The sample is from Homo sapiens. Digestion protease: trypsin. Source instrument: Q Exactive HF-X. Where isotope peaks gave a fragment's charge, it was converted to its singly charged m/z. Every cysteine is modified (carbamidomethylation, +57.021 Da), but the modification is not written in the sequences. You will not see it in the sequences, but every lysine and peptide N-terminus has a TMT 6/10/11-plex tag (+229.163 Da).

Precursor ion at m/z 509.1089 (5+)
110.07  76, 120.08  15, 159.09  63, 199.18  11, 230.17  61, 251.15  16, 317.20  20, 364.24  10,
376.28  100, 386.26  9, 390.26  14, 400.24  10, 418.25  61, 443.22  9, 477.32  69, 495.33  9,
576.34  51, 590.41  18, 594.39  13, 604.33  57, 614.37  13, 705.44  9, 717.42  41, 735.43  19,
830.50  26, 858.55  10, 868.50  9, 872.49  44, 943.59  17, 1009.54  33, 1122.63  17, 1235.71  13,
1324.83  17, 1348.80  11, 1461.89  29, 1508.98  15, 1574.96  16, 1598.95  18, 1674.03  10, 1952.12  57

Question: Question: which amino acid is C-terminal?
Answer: It is lysine (K).

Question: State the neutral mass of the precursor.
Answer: Take the m/z, subtract 1.00728, multiply what remains by 5, and you get 2540.508 Da.

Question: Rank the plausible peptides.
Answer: STWLILHHKVYDLTK (99%)

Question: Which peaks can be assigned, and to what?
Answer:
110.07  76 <H immonium>, 120.08  15 <?>, 159.09  63 <W immonium>, 199.18  11 <?>, 230.17  61 <cleaved tag>, 251.15  16 <internal-LH>, 317.20  20 <b1>, 364.24  10 <internal-ILH>,
376.28  100 <y1>, 386.26  9 <?>, 390.26  14 <a2>, 400.24  10 <b2-H2O>, 418.25  61 <b2>, 443.22  9 <?>, 477.32  69 <y2>, 495.33  9 <internal-HK>,
576.34  51 <a3>, 590.41  18 <y3>, 594.39  13 <internal-HKV>, 604.33  57 <b3>, 614.37  13 <?>, 705.44  9 <y4>, 717.42  41 <b4>, 735.43  19 <internal-KVYD>,
830.50  26 <b5>, 858.55  10 <?>, 868.50  9 <y5>, 872.49  44 <?>, 943.59  17 <b6>, 1009.54  33 <?>, 1122.63  17 <?>, 1235.71  13 <?>,
1324.83  17 <y7>, 1348.80  11 <?>, 1461.89  29 <y8>, 1508.98  15 <?>, 1574.96  16 <b9>, 1598.95  18 <y9>, 1674.03  10 <b10>, 1952.12  57 <b12>

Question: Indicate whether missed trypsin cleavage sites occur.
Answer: missed=1; after K9.

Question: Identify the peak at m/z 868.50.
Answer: The m/z 868.50 peak is y5, meaning the last 5 residues (YDLTK), charge 1+.